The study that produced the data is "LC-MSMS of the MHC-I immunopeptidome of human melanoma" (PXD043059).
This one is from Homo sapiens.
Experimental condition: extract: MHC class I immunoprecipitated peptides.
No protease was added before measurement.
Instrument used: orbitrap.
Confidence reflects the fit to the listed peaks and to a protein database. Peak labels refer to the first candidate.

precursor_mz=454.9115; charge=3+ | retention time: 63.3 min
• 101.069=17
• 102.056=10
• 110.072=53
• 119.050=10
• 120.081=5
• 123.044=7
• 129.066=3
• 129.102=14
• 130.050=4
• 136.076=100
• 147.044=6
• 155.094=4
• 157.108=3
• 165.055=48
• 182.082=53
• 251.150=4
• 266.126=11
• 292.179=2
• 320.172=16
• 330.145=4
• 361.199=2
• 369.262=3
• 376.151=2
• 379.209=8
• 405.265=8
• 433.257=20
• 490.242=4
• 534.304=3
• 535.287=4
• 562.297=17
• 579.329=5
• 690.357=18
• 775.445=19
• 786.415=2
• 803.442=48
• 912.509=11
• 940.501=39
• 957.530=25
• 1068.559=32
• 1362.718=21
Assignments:
* 182.082 = y1
* 320.172 = b2
* 433.257 = b3
* 562.297 = b4
* 690.357 = b5
* 803.442 = b6
* 940.501 = b7
* 1068.559 = b8
* 786.415 = b6-NH3
* 292.179 = a2
* 405.265 = a3
* 534.304 = a4
* 775.445 = a6
* 912.509 = a7
* 1362.718 = parent
* 251.150 = internal-LH
* 266.126 = internal-HQ
* 379.209 = internal-QLH
* 102.056 = E immonium
* 110.072 = H immonium
* 136.076 = Y immonium
Ranking:
* RYLEQLHQLY, confident
Modified residues: none
Molecular formula: C63H95N17O17
Calculated mass: 1361.7092 Da
Error: +2.6 ppm
Share of listed intensity explained: 75%
Bond coverage: 8 of 9
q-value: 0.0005
Source protein: Signal transducer and activator of transcription 3 (STAT3, P40763)
Residues: 13-22
Species: Homo sapiens
Measured neutral mass: 1361.713 Da
Order not fixed by the main ion series: R1-Y2